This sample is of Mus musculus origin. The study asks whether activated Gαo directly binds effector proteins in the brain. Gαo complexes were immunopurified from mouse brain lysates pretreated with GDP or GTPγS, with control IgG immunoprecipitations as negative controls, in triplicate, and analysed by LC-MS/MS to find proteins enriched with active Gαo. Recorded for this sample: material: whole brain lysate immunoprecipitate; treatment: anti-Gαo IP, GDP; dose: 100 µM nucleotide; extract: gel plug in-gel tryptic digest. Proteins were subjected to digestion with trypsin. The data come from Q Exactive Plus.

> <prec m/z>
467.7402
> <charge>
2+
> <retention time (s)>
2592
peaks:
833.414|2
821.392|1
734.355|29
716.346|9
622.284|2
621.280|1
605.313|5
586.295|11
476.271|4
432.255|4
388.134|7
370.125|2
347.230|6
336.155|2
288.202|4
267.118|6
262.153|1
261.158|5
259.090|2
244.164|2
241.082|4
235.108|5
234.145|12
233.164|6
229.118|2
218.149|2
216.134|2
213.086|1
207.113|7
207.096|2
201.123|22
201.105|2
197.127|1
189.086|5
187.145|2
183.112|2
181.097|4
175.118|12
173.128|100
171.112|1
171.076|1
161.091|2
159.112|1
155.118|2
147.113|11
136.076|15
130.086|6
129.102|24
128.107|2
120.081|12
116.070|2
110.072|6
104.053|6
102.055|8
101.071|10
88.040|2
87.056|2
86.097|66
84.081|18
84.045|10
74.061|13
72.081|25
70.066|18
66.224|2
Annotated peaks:
147.113 y1 +K
234.145 y2 +S
347.230 y3 +L
476.271 y4 +E
605.313 y5 +E
734.355 y6 +E
201.123 b2 +TV
129.102 y1-H2O
130.086 y1-NH3
216.134 y2-H2O
716.346 y6-H2O
183.112 b2-H2O
74.061 a1
173.128 a2
229.118 internal-VE
241.082 internal-EE-H2O
259.090 internal-EE
370.125 internal-EEE-H2O
388.134 internal-EEE
72.081 imm. V
84.045 imm. E-H2O
84.081 imm. K-NH3
86.097 imm. L/I
102.055 imm. E
Leading candidate: TVEEELSK
P(correct): 99%
Modified residues: none; Formula: C39H67N9O17; Monoisotopic mass: 933.4655 Da; Mass error: +0.4 ppm; Intensity explained: 69%; Measured neutral mass: 933.466 Da; Order not fixed by the main ion series: T1-V2